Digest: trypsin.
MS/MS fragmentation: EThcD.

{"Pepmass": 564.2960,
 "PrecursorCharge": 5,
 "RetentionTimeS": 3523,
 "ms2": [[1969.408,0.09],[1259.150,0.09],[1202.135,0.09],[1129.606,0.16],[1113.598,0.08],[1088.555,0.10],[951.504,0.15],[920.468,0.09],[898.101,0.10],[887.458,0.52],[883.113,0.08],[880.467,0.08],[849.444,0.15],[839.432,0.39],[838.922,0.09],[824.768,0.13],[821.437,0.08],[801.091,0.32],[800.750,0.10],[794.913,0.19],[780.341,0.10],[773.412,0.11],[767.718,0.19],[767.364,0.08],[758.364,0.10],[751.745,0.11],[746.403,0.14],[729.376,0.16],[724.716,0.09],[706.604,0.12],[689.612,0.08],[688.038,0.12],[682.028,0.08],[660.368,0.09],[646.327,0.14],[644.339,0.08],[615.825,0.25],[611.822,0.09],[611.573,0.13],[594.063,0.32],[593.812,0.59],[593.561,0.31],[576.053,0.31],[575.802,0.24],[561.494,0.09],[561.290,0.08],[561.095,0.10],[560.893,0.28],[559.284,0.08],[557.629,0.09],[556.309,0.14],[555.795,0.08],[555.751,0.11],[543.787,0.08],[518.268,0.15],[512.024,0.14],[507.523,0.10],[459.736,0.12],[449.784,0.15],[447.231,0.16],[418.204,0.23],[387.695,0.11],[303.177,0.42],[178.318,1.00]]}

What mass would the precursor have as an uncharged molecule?
A neutral mass of 2816.444 Da follows from (m/z − 1.00728) × 5.

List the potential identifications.
REDKPTSSKPSAPFITSTLQQAASNR (confidence 0.99)

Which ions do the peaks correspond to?
y4+ at 447.231 | y5+ at 518.268 | y6+ at 646.327 | y7++ at 387.695 | z7+ at 758.364 | z15++ at 794.913 | z21++ at 1088.555 | z23+++ at 801.091 | z24+++ at 839.432 | b15++ at 821.437 | b18+++ at 644.339 | b19+++ at 682.028 | b20+++ at 724.716 | c2+ at 303.177 | c3+ at 418.204 | c8++ at 459.736 | c11++ at 615.825 | c14++ at 773.412 | c16++ at 880.467 | c24+++ at 849.444 | prec-NH3^5 at 560.893 | prec-NH3^5 isotope at 561.095 | prec-NH3^5 2nd isotope at 561.290 | prec-NH3^5 3rd isotope at 561.494

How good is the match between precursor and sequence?
Calc. m/z 564.2956, error +0.7 ppm.

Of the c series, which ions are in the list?
c2, c3, c8, c11, c14, c16 and c24.